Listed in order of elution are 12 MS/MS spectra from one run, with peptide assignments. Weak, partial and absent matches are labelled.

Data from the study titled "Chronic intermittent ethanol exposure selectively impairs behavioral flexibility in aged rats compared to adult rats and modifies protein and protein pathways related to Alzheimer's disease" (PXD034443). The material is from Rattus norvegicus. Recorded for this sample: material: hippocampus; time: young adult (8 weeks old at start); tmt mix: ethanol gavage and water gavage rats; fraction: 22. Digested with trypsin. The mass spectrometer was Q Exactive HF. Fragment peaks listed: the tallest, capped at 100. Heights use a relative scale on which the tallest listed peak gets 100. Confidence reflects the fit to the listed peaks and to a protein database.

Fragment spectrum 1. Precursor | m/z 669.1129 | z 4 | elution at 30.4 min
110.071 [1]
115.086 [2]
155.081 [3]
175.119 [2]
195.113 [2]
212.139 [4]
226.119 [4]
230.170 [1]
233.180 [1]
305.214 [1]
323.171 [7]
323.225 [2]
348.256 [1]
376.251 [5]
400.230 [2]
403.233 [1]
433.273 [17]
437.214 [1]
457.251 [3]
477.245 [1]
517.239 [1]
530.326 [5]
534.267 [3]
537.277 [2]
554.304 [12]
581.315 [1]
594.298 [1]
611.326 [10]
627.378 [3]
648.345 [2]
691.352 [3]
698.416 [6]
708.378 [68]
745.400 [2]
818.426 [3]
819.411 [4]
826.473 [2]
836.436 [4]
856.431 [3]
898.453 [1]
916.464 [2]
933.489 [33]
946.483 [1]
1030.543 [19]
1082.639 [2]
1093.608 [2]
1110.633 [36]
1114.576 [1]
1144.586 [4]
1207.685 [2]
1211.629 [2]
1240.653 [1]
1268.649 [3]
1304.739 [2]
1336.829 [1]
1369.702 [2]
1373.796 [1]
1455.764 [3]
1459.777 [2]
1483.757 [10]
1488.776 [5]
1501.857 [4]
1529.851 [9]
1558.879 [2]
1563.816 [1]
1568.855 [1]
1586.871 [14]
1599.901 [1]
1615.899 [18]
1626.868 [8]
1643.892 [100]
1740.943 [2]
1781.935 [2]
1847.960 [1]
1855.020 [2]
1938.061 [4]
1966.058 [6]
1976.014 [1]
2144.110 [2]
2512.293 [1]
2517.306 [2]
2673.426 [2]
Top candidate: (+304.21)-AGPPAQQRPPPQGGPPQPGPGPQR (prob. 99%)
Monoisotopic mass: 2672.4220 Da
Share of listed intensity explained: 87%
Cleavage: one end was not made by the enzyme
Ions assigned: GP internal 155.081, y1 175.119, PP internal 195.113, PQ internal 226.119, tag ion 305.214, PPQ internal 323.171, a1 348.256, b1 376.251, y3 400.230, b2 433.273, PPQGG internal 437.214, y4 457.251, PPPQG internal 477.245, b3 530.326, PPPQGG internal 534.267, y5-NH3 537.277, y5 554.304, PAQQR internal 581.315, y6-NH3 594.298, y6 611.326, b4 627.378, y7-NH3 691.352, b5 698.416, y7 708.378, y8-NH3 819.411, b6 826.473, y8 836.436, y9-NH3 916.464, y9 933.489, y10 1030.543, a8 1082.639, b8-NH3 1093.608, b8 1110.633, y12 1144.586, b9 1207.685, b10 1304.739, y14 1369.702, a12 1501.857, b12 1529.851, a13 1558.879, b13-H2O 1568.855, b13 1586.871, a14 1615.899, b14-NH3 1626.868, b14 1643.892, b15 1740.943, y18 1847.960, a17 1938.061, b17 1966.058, y19 1976.014, y21 2144.110, parent 2673.426

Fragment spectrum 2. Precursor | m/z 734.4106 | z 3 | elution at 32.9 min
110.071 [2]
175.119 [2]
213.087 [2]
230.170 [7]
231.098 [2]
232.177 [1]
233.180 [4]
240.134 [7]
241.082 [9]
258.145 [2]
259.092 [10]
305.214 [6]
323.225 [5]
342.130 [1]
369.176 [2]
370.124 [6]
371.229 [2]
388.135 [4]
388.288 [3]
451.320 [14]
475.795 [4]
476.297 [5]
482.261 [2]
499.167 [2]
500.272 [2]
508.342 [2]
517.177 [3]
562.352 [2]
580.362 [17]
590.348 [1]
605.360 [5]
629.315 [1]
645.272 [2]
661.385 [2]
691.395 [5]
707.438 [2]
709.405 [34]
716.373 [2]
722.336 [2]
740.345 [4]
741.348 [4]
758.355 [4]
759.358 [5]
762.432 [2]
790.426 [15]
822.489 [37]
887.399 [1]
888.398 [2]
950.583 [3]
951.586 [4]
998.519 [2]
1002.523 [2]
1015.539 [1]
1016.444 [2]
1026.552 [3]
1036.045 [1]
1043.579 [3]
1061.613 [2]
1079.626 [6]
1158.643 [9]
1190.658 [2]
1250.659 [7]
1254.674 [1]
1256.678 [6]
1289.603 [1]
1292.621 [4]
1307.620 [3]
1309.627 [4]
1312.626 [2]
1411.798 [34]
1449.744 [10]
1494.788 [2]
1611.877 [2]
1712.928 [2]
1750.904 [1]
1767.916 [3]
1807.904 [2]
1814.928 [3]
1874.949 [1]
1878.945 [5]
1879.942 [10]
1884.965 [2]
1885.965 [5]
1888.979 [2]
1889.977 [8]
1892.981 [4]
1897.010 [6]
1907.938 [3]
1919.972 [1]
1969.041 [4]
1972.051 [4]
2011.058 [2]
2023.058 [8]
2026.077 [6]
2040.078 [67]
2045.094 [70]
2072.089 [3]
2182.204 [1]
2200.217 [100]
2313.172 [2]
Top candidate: (+304.21)-PSTAEPRPPAGEAQGK(+304.21) (prob. 85%)
Monoisotopic mass: 2200.2097 Da
Share of listed intensity explained: 15%
Ions assigned: tag ion 305.214, y1 451.320, y2 508.342, a3 562.352, b3 590.348, b4 661.385, y4 707.438, a5 762.432, b5 790.426, b7-NH3 1026.552, b7 1043.579, y9 1158.643, y11 1411.798, b12 1494.788, y13 1611.877, y14 1712.928, b15 1750.904

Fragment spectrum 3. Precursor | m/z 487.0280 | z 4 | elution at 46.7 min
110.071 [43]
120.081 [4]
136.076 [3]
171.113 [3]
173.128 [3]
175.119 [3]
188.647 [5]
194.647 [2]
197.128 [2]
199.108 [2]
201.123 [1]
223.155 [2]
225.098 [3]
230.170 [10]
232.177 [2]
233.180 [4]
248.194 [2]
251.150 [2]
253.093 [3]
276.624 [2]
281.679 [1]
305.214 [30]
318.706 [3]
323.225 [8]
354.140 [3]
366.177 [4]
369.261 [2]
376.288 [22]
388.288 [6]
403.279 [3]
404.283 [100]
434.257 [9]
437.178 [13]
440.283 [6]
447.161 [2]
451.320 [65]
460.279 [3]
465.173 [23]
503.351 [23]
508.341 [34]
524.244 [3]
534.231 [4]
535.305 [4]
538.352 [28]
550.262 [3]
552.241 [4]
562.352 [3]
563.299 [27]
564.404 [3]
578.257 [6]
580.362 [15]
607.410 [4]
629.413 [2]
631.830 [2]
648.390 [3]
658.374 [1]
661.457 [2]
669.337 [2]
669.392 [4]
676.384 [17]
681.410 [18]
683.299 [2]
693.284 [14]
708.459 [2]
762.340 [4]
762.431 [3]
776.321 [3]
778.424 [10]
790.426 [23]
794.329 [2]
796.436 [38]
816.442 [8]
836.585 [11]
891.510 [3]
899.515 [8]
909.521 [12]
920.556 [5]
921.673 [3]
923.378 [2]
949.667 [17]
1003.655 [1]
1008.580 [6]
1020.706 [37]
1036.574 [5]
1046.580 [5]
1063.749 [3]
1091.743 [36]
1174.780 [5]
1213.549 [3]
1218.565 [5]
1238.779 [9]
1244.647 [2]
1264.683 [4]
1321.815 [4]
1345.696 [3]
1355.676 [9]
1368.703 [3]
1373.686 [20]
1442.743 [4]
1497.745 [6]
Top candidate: (+304.21)-VVPT(-18.01)TDHIDTEK(+304.21) (prob. 65%); or (+304.21)-VVPTT(-18.01)DHIDTEK(+304.21) (prob. 15%); or (+304.21)-VVPTTD(-18.01)HIDTEK(+304.21) (prob. 5%)
Same sequence; the site is what is uncertain.
Ions assigned for the leading candidate: H immonium 110.071, VP internal 197.128, HI-CO internal 223.155, DH-CO internal 225.098, HI internal 251.150, DH internal 253.093, y2-H2O^2 281.679, tag ion 305.214, TDH internal 354.140, DHI internal 366.177, a1 376.288, b1 404.283, T(-18.01)TDH internal 437.178, y1 451.320, b2 503.351, PT(-18.01)TDH internal 534.231, y2-H2O 562.352, y2 580.362, y8^2 631.830, y3 681.410, y4-H2O 778.424, y4 796.436, y5-H2O 891.510, b6 899.515, y5 909.521, a7 1008.580, b7 1036.574, y6 1046.580, y8-H2O 1244.647, b9 1264.683, y9 1345.696, y10 1442.743

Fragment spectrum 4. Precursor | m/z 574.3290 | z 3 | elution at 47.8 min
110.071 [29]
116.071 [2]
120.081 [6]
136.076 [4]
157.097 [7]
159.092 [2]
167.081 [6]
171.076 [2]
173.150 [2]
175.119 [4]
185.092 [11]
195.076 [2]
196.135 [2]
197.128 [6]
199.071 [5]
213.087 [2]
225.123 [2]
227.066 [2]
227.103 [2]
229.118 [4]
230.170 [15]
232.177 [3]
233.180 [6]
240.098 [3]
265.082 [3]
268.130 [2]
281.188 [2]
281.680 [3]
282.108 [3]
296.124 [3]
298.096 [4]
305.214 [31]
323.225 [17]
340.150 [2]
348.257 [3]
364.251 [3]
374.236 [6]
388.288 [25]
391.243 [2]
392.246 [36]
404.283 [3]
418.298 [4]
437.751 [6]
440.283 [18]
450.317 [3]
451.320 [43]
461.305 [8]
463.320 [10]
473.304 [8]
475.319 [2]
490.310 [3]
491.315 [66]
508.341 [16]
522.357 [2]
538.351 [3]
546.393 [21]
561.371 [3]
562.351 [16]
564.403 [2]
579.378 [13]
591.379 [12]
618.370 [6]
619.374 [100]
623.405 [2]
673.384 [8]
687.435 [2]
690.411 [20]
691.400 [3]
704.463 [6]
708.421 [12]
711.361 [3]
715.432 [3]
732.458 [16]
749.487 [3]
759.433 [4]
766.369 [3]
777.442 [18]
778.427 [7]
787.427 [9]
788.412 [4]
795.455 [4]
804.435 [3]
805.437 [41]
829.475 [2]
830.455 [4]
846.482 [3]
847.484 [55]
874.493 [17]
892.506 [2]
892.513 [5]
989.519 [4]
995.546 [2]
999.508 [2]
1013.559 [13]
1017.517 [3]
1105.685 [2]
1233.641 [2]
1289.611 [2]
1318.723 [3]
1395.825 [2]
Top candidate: (+304.21)-SVQIDPS(-18.01)EQK(+304.21) (prob. 85%)
Monoisotopic mass: 1719.9652 Da
Share of listed intensity explained: 60%
Ions assigned: PS(-18.01) internal 167.081, S(-18.01)E-CO internal 171.076, DP-CO internal 185.092, S(-18.01)E internal 199.071, DP internal 213.087, ID internal 229.118, y2-NH3^2 281.680, DPS(-18.01) internal 282.108, PS(-18.01)E internal 296.124, tag ion 305.214, a1 364.251, b1 392.246, y5^2 437.751, y1 451.320, a2 463.320, b2-H2O 473.304, b2 491.315, y2-H2O 561.371, y2-NH3 562.351, y2 579.378, a3 591.379, b3 619.374, y3-H2O 690.411, y3-NH3 691.400, a4 704.463, y3 708.421, b4-NH3 715.432, b4 732.458, y4-H2O 759.433, y4 777.442, b5-H2O 829.475, b5-NH3 830.455, b5 847.484, y5 874.493, y6 989.519, b7-H2O 995.546, b7 1013.559

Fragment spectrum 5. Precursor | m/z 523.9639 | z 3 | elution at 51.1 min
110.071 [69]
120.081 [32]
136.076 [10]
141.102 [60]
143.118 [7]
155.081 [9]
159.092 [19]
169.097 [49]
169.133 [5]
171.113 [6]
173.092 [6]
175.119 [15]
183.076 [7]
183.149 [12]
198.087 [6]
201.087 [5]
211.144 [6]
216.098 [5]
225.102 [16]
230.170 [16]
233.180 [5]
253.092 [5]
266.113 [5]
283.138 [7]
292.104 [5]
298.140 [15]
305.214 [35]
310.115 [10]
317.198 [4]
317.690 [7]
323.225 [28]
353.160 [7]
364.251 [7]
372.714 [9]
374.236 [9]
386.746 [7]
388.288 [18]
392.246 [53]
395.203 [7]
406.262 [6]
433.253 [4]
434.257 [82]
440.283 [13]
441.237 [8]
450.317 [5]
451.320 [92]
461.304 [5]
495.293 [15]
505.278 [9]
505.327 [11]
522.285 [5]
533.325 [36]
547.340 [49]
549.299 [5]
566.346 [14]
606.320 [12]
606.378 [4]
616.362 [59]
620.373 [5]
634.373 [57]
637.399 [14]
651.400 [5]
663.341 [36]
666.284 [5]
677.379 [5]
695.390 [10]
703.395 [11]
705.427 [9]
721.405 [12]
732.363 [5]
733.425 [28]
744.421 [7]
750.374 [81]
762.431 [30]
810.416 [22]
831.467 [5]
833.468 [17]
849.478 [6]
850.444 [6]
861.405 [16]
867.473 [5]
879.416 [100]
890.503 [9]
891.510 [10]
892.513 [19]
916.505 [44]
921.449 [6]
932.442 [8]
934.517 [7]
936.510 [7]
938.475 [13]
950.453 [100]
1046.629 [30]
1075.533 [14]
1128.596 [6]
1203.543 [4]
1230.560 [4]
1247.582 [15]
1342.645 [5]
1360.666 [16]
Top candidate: unknown

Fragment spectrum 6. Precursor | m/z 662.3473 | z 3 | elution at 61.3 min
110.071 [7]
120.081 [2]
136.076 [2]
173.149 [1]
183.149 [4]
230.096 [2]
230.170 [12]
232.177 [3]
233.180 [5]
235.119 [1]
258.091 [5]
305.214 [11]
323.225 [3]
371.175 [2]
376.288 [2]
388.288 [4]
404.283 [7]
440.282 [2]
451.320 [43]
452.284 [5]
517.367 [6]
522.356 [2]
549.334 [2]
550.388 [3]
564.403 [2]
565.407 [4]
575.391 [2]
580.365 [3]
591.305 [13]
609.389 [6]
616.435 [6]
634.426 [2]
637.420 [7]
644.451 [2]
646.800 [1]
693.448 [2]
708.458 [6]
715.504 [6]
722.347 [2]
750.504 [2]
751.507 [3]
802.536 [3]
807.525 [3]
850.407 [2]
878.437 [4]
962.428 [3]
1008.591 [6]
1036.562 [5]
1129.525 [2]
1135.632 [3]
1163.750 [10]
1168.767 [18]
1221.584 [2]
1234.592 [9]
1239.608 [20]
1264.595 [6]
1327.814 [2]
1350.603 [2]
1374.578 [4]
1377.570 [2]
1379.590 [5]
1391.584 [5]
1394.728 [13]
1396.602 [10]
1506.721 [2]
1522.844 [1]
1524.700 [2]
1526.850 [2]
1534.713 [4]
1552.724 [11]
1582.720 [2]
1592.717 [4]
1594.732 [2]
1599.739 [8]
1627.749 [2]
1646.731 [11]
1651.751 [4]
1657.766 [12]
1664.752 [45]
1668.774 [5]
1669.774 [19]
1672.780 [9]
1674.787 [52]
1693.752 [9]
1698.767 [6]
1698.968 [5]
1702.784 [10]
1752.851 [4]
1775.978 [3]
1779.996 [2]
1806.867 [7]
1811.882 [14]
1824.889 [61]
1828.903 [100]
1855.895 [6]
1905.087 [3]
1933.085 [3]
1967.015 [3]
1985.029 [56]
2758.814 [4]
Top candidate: unidentified

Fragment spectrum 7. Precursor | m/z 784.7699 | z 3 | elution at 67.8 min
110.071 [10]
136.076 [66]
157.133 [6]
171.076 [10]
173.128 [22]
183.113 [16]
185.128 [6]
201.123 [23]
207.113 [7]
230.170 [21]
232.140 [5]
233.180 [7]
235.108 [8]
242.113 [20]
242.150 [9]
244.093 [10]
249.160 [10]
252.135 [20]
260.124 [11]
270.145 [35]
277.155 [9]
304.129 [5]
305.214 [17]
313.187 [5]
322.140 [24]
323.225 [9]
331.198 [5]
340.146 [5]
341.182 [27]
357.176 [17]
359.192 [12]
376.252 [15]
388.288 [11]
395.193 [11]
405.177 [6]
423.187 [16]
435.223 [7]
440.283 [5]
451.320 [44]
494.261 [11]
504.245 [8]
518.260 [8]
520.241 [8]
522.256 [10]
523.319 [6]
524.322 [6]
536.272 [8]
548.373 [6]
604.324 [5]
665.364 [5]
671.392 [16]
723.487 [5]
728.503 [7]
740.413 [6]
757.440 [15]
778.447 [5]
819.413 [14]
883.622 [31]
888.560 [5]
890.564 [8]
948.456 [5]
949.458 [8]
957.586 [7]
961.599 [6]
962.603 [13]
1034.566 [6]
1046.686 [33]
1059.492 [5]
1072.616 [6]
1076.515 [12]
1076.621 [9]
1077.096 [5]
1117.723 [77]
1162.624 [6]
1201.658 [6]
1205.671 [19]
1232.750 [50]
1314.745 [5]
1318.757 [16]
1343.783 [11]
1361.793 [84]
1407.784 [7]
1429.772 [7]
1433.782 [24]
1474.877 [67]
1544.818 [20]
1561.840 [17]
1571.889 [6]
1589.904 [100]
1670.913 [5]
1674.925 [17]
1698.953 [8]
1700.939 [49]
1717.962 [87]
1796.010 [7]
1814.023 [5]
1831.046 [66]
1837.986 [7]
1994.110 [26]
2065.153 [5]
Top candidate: VTSAYLQDIEDAYK(+304.21)K(+304.21) (prob. 99%)
Monoisotopic mass: 2351.2870 Da
Share of listed intensity explained: 69%
Ions assigned: Y immonium 136.076, a2 173.128, b2-H2O 183.113, b2 201.123, AY-CO internal 207.113, AY internal 235.108, TSA-H2O internal 242.113, LQ internal 242.150, QD internal 244.093, YL-CO internal 249.160, TSA internal 260.124, b3-H2O 270.145, YL internal 277.155, SAY-H2O internal 304.129, tag ion 305.214, SAY internal 322.140, a4 331.198, b4-H2O 341.182, LQD internal 357.176, b4 359.192, TSAY internal 423.187, SAYL internal 435.223, y1 451.320, a5 494.261, b5-H2O 504.245, YLQD internal 520.241, b5 522.256, y2 883.622, y3 1046.686, y4 1117.723, y5 1232.750, y6-H2O 1343.783, y6 1361.793, y7 1474.877, y8-H2O 1571.889, y8 1589.904, y9-NH3 1700.939, y9 1717.962, y10-NH3 1814.023, y10 1831.046, y11 1994.110, y12 2065.153

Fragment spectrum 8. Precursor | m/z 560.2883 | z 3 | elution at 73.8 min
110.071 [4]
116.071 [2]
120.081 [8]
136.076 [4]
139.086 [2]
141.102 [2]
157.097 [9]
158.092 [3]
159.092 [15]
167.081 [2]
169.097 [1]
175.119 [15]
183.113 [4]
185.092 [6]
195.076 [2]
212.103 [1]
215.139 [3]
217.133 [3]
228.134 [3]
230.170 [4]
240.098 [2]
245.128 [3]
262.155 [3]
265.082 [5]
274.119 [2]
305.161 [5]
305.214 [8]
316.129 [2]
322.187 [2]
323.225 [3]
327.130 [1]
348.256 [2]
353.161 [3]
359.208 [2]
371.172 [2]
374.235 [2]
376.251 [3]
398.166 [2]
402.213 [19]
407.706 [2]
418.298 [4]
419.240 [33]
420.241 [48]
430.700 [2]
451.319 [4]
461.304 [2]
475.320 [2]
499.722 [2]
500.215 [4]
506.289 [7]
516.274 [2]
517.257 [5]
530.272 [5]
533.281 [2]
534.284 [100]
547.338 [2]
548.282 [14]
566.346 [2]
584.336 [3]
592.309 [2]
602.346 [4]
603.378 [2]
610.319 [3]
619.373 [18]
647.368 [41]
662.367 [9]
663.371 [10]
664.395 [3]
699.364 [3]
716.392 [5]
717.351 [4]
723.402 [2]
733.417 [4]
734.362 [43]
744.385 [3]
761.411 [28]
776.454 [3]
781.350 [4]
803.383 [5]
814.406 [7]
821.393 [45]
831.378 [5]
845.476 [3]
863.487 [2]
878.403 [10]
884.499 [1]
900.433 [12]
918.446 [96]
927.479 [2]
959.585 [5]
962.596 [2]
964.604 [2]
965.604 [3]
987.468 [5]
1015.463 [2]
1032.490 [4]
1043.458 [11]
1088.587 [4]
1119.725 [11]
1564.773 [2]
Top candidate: (+304.21)-N(+0.98)NLNPSWEPFR (prob. 98%)
Monoisotopic mass: 1677.8436 Da
Share of listed intensity explained: 75%
Ions assigned: F immonium 120.081, PS-CO internal 157.097, y1-NH3 158.092, W immonium 159.092, PS-H2O internal 167.081, y1 175.119, PS internal 185.092, NP internal 212.103, PF-CO internal 217.133, NL internal 228.134, PF internal 245.128, SW internal 274.119, y2-NH3 305.161, tag ion 305.214, WE internal 316.129, y2 322.187, PSW-H2O internal 353.161, PSW internal 371.172, y3-NH3 402.213, y3 419.240, b1 420.241, PSWE internal 500.215, a2 506.289, b2-H2O 516.274, b2-NH3 517.257, y4-H2O 530.272, b2 534.284, y4 548.282, a3 619.373, b3 647.368, a4 733.417, y5 734.362, b4-NH3 744.385, b4 761.411, y6-H2O 803.383, y6 821.393, y7-H2O 900.433, y7 918.446, b6-H2O 927.479, y8-NH3 1015.463, y8 1032.490

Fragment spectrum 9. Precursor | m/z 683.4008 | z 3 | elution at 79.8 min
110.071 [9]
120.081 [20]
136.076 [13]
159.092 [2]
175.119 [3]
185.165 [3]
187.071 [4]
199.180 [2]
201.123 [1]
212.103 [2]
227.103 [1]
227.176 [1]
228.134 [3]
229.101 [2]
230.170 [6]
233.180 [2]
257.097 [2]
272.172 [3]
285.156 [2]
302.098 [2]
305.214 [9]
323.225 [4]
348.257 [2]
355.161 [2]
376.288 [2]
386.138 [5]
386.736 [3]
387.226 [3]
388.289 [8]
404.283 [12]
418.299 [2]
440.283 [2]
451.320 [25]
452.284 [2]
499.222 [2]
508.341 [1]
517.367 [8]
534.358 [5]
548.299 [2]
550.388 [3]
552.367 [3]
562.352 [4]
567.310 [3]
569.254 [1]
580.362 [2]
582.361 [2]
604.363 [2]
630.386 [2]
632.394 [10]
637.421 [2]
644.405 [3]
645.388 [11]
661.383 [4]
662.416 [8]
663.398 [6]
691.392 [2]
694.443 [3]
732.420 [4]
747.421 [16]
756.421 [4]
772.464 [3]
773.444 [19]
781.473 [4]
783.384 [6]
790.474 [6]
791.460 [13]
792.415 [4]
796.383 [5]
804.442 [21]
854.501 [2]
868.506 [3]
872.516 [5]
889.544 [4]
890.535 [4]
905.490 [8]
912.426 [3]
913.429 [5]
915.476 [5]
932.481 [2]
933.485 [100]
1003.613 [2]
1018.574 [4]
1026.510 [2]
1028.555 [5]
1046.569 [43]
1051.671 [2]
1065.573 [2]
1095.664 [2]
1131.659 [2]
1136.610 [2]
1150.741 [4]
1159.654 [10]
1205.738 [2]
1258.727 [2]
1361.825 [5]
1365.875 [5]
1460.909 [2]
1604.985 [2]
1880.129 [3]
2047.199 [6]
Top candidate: (+304.21)-VLDDGELLVQQT(-18.01)K(+304.21) (prob. 85%)
Monoisotopic mass: 2047.1811 Da
Share of listed intensity explained: 60%
Ions assigned: GE internal 187.071, LL-CO internal 199.180, QT(-18.01) internal 212.103, LL internal 227.176, VQ internal 228.134, DGE internal 302.098, tag ion 305.214, a1 376.288, y4-H2O^2 386.736, y4-NH3^2 387.226, b1 404.283, y1 451.320, b2 517.367, y2 534.358, b3 632.394, y3-H2O 644.405, y3-NH3 645.388, y3 662.416, b4 747.421, y4-H2O 772.464, y4-NH3 773.444, y4 790.474, b5 804.442, y5-NH3 872.516, y5 889.544, a6 905.490, b6-H2O 915.476, b6 933.485, a7 1018.574, b7-H2O 1028.555, b7 1046.569, a8 1131.659, b8 1159.654, b9 1258.727

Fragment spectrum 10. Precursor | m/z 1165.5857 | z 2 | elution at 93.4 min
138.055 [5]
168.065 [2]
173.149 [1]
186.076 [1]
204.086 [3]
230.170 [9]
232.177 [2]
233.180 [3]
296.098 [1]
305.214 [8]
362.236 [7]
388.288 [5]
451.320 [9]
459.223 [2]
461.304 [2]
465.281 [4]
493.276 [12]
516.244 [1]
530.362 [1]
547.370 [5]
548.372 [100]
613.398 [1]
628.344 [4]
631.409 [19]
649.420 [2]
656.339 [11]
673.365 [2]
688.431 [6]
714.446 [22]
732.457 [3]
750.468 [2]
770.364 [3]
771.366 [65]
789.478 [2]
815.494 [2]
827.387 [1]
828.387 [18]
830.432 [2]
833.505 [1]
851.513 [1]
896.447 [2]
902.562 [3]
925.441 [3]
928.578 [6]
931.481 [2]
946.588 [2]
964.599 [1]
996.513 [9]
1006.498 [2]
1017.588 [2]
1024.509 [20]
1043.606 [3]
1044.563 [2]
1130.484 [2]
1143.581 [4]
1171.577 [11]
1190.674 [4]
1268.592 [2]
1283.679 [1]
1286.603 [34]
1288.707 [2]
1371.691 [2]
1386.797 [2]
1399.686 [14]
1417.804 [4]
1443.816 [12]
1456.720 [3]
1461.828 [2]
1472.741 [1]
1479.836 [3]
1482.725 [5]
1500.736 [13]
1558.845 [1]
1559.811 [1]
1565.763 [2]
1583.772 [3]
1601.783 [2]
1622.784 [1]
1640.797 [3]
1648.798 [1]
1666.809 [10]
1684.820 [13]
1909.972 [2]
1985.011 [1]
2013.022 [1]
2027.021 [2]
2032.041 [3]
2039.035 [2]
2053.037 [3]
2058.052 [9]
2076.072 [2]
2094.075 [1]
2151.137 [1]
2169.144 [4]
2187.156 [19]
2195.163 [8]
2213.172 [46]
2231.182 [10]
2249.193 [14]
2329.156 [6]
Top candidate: (+304.21)-GMYDGPVFDLTTT(+79.97)PK(+304.21) (prob. 95%)
Monoisotopic mass: 2329.1562 Da
Share of listed intensity explained: 59%
Ions assigned: tag ion 305.214, b1 362.236, y1 451.320, PVFD internal 459.223, a2 465.281, b2 493.276, y2-H2O 530.362, y2 548.372, a3 628.344, y3-H3PO4 631.409, b3 656.339, y4-H3PO4 732.457, b4 771.366, b5 828.387, y4 830.432, y5-H3PO4 833.505, b6 925.441, y5 931.481, y6-H3PO4 946.588, a7 996.513, b7-H2O 1006.498, b7 1024.509, y6 1044.563, a8 1143.581, b8 1171.577, b9-H2O 1268.592, b9 1286.603, a10 1371.691, b10 1399.686, y11-H3PO4 1461.828, a11 1472.741, b11-H2O 1482.725, b11 1500.736, y11 1559.811, b12-H2O 1583.772, b12 1601.783, b13-H3PO4 1684.820

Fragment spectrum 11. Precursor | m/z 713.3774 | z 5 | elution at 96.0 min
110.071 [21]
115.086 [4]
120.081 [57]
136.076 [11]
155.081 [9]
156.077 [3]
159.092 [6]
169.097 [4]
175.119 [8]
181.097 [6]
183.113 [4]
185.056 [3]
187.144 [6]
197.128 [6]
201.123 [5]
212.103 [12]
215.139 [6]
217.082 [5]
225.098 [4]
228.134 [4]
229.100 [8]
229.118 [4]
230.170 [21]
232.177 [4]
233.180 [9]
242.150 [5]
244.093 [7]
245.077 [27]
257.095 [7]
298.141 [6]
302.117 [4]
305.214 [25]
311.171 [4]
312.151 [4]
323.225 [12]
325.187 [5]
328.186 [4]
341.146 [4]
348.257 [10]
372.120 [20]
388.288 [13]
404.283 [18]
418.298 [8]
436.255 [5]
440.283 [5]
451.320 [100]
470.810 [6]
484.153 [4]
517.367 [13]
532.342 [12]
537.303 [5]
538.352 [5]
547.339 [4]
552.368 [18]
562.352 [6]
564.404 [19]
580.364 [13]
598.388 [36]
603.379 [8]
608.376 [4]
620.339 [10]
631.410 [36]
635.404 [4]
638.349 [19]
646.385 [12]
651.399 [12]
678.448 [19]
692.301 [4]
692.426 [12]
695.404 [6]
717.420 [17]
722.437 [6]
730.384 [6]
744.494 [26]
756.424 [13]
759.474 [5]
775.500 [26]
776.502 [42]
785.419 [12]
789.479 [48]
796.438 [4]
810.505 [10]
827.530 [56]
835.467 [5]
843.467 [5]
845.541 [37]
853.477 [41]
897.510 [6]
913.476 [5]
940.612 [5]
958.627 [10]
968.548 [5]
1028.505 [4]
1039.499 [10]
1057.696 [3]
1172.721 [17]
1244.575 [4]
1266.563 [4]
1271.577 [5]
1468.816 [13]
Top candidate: (+304.21)-MTTFQDSELSGELQAALSGPAEAGAAAAEK(+304.21) with an M+3 precursor (prob. 85%)
Monoisotopic mass: 3558.8009 Da
Share of listed intensity explained: 23%
Ions assigned: F immonium 120.081, PAE internal 298.141, tag ion 305.214, b1 436.255, y1 451.320, b2 537.303, y2-H2O 562.352, y2 580.364, b3-H2O 620.339, b3 638.349, y3 651.399, y4 722.437, b4 785.419, b5 913.476, b6 1028.505, b8 1244.575

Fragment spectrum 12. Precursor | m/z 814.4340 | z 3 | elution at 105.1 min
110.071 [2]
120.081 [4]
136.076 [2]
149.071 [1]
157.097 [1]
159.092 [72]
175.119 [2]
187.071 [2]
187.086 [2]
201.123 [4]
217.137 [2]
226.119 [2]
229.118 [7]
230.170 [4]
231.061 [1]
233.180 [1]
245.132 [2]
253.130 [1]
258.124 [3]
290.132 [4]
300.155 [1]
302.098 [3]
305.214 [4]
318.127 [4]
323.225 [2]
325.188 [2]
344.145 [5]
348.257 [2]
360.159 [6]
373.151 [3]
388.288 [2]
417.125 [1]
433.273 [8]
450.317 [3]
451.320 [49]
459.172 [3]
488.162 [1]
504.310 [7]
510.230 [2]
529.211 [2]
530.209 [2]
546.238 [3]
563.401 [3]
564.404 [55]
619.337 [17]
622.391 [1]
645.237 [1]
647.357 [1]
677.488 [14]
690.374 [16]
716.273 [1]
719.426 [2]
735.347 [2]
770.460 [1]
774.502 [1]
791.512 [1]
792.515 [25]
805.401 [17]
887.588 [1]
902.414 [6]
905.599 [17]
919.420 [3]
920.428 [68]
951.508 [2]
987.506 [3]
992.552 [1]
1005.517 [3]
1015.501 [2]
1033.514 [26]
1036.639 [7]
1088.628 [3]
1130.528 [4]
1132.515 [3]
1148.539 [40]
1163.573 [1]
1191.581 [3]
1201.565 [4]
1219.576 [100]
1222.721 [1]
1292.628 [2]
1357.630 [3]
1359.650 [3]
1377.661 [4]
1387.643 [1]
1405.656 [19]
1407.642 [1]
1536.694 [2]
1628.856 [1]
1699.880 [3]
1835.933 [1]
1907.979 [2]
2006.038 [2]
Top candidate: (+304.21)-QADADDIDAWMLDILK(+304.21) (prob. 99%)
Monoisotopic mass: 2440.2805 Da
Share of listed intensity explained: 88%
Cleavage: one end was not made by the enzyme
Ions assigned: W immonium 159.092, AD internal 187.071, DI-CO internal 201.123, ML-CO internal 217.137, DI internal 229.118, DD internal 231.061, ML internal 245.132, AW internal 258.124, WM-CO internal 290.132, IDA internal 300.155, DAD internal 302.098, tag ion 305.214, WM internal 318.127, DDI internal 344.145, MLD internal 360.159, DAW internal 373.151, DADD internal 417.125, b1 433.273, y1 451.320, DDID internal 459.172, b2 504.310, WMLD internal 546.238, y2 564.404, b3 619.337, y3 677.488, b4 690.374, y4-H2O 774.502, y4 792.515, b5 805.401, y5-H2O 887.588, b6-H2O 902.414, y5 905.599, b6 920.428, a7 1005.517, b7-H2O 1015.501, b7 1033.514, y6 1036.639, b8-H2O 1130.528, b8 1148.539, a9 1191.581, b9-H2O 1201.565, b9 1219.576, y7 1222.721, a10 1377.661, b10-H2O 1387.643, b10 1405.656, b11 1536.694